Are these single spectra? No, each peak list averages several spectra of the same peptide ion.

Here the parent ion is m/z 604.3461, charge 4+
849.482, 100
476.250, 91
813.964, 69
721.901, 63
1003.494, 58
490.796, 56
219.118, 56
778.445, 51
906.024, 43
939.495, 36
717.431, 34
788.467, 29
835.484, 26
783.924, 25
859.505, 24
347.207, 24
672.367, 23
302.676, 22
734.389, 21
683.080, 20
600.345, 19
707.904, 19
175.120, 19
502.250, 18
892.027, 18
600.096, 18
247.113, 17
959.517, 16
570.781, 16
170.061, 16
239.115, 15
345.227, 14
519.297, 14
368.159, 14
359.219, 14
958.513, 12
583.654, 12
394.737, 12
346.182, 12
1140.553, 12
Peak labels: 175.120 -> y(1) +R, 347.207 -> y(3) +TA, 476.250 -> y(4) +E, 302.676 -> y(5)^2 +K, 717.431 -> y(6) +L, 359.219 -> y(6)^2, 788.467 -> y(7) +A, 394.737 -> y(7)^2, 859.505 -> y(8) +A, 683.080 -> y(19)^3, 239.115 -> b(2) +TH, 368.159 -> b(3) +E, 672.367 -> b(12)^2, 721.901 -> b(13)^2 +V, 778.445 -> b(14)^2 +L, 519.297 -> b(14)^3, 813.964 -> b(15)^2 +A, 849.482 -> b(16)^2 +A, 906.024 -> b(17)^2 +L, 600.096 -> p-NH3^4, 600.345 -> p-NH3^4 M+1
Likeliest peptide: THEPRPLRDGLAVLAALKETAR (confidence 99%)
Modified residues: none
Monoisotopic mass: 2413.3554 Da
Explained intensity: 61%

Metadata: Sample origin: Escherichia coli. Fragmentation = HCD.